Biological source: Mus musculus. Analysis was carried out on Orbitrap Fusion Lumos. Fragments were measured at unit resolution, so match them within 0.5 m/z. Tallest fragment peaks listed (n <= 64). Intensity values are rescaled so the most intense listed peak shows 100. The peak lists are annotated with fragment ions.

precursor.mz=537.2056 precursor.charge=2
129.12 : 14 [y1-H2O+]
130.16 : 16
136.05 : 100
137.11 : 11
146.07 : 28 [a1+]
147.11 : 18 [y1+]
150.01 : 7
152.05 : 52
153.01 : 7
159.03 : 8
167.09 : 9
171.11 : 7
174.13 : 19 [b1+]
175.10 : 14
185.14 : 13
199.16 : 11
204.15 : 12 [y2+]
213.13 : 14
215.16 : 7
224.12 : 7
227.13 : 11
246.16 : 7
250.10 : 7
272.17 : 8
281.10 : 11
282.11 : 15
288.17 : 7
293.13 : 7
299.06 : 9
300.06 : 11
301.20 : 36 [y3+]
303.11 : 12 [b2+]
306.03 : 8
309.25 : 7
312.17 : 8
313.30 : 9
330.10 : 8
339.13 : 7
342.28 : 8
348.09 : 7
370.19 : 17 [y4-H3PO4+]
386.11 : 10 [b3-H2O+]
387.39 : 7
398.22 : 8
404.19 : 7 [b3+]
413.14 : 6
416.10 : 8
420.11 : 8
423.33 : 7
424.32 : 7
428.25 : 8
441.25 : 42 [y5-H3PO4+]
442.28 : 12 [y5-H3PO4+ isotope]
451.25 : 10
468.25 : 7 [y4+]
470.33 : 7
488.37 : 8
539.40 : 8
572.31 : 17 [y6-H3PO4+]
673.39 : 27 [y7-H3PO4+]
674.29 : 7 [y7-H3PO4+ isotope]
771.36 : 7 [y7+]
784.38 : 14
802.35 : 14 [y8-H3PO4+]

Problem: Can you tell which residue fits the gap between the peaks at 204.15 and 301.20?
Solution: Between the peaks lies a gap of 97.05, matching proline (P), for which the residue mass is 97.05.

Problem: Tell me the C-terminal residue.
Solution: Lysine (K)

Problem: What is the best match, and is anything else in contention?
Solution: (ac)-METMAS(ph)PGK (very high, 99%)

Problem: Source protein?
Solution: Importin subunit alpha-7 (Kpna6, O35345), residues 1 to 9.